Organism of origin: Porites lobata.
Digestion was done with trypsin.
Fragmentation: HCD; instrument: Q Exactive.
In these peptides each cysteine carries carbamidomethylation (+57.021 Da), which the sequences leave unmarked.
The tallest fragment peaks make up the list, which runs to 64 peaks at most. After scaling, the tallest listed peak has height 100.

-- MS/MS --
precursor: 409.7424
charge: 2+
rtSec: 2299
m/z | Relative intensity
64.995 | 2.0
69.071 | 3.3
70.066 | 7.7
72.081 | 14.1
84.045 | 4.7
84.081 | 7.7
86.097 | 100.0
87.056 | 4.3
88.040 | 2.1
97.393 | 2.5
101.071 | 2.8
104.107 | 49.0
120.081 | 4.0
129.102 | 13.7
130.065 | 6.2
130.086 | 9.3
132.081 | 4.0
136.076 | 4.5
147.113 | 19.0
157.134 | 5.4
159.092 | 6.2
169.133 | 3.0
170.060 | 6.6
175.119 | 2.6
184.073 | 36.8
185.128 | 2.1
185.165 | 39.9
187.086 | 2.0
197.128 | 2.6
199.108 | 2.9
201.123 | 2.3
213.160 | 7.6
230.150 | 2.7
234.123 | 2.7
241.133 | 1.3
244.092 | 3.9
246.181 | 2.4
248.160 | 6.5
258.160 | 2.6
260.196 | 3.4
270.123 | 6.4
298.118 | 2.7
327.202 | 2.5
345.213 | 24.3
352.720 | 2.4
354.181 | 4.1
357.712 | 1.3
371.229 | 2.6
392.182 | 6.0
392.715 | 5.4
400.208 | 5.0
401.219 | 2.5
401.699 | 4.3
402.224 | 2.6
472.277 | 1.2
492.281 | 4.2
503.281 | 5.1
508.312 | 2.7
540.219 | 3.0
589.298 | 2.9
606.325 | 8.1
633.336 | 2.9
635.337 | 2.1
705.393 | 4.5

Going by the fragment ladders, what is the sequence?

The precursor's neutral mass is 817.470 Da, given m/z 409.7424 and charge 2+.

Reading the y ions from the C-terminus, with water plus a proton (19.018) as the start:
y1 147.113: +128.095 = K
y2 248.160: +101.047 = T
y3 345.213: +97.053 = P
y4 492.281: +147.068 = F
y5 606.325: +114.044 = N
y6 705.393: +99.068 = V
MH+ - last y ion: 113.08 = L/I

b ladder, starting at 1.007 for a proton, read from the N-terminus:
b2 213.160: +212.153 = a mass that would fit L/I + V
b3 327.202: +114.042 = N

The matched peptide is IVNFPTK, calculated mass 817.470 Da. The ladders do not distinguish L from I.

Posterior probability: 0.99
Identified fragments:
147.113,y1
248.160,y2
345.213,y3
492.281,y4
606.325,y5
705.393,y6
213.160,b2
327.202,b3
129.102,y1-H2O
130.086,y1-NH3
230.150,y2-H2O
589.298,y5-NH3
185.165,a2
199.108,internal PT
70.066,P immonium
72.081,V immonium
84.081,K-NH3 immonium
86.097,L/I immonium
87.056,N immonium
120.081,F immonium